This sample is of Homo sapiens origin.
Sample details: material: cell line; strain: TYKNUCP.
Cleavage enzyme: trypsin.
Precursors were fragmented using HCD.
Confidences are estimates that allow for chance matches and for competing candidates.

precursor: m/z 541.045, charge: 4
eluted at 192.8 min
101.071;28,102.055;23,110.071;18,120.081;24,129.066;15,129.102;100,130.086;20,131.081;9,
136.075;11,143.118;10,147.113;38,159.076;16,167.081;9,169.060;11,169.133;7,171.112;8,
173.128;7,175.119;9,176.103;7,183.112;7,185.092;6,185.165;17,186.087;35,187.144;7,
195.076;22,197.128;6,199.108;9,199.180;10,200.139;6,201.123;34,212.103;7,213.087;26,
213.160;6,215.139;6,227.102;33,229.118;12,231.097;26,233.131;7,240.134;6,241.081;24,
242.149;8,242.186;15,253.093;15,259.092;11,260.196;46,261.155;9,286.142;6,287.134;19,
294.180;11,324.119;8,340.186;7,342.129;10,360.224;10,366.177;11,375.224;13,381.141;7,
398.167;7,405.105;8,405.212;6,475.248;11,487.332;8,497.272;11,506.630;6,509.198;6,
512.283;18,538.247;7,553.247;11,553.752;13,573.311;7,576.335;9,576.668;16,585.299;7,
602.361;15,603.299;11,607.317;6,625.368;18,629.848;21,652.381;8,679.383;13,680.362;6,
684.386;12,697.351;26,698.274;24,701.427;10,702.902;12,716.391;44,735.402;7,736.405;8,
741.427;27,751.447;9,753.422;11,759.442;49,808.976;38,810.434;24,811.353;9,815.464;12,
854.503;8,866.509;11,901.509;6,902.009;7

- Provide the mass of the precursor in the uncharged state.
  2160.151 Da. Working: subtract the proton mass 1.00728 from the m/z, then multiply by 4.

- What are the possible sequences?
  1) EETGQVLERGPVLQLHDLK	99%

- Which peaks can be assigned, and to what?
  129.102: y1-H2O, 759.442: y13++, 260.196: y2, 808.976: y14++, 147.113: y1, 101.071: imm. Q, 231.097: a2, 241.081: b2-H2O, 102.055: a1, 130.086: y1-NH3, 287.134: int. TGQ, 512.283: y4, 110.071: imm. H, 625.368: y5, 242.186: y2-H2O, 375.224: y3, 702.902: y12++, 259.092: b2, 366.177: int. LHD, 866.509: y7, 753.422: y6, 342.129: b3-H2O, 736.405: y6-NH3, 902.009: y16++ 13C, 506.630: y13+++, 901.509: y16++

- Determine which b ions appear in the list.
  b2.

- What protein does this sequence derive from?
  Cell surface glycoprotein MUC18 (MCAM, P43121), residues 380 to 398.

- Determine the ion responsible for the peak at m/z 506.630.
  m/z 506.630 = y13+++; the last 13 residues (LERGPVLQLHDLK), charge 3+.